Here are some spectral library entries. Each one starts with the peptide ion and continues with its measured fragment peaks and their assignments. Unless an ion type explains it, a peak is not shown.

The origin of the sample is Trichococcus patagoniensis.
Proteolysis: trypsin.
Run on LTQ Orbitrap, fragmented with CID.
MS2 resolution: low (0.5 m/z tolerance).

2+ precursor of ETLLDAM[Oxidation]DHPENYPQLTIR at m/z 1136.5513
850.88	972	y14++
890.37	170	y7
905.41	84	b8
908.37	76	y15++
964.92	114	y16++
1021.42	167	y17++
1042.30	643	b9
1127.45	165	parent-H2O++
1230.56	999	y10
1367.62	709	y11
1382.44	147	b12
1545.43	361	b13
1700.66	127	y14
1883.57	94	b16
Probability: 99%